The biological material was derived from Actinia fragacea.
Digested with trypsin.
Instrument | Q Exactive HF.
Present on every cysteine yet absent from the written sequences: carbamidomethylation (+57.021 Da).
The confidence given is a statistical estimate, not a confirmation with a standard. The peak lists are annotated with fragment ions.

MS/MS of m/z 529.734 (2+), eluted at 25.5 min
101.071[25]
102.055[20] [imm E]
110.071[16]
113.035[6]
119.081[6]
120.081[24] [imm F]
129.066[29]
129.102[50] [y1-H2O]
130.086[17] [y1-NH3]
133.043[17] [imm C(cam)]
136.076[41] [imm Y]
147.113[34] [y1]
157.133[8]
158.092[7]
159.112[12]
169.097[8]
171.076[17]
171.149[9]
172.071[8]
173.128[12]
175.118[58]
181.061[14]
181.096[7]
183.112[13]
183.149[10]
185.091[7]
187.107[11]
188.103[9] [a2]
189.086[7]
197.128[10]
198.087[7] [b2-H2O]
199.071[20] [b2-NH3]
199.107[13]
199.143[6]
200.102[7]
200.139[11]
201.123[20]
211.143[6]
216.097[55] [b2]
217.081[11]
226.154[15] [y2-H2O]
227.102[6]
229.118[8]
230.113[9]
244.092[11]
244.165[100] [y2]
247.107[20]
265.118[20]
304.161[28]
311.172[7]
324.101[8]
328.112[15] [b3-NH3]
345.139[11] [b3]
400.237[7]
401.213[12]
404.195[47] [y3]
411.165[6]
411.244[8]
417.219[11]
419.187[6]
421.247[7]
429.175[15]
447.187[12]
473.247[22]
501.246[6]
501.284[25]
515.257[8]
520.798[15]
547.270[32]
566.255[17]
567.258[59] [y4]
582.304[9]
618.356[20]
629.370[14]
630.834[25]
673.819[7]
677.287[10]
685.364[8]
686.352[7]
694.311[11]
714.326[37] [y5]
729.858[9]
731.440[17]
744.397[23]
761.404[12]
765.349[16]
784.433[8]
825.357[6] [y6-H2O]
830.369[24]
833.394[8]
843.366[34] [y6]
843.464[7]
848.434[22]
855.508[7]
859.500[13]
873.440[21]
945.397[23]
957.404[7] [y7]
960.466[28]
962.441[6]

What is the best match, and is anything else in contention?
TNEFYCPK 99%
Probable second peptide in the scan: VSEDVLNQR, 2+, precursor 530.28. Ions: 175.118 -> y1; 187.107 -> b2; 417.219 -> y3; 629.370 -> y5; 744.397 -> y6; 873.440 -> y7; 960.466 -> y8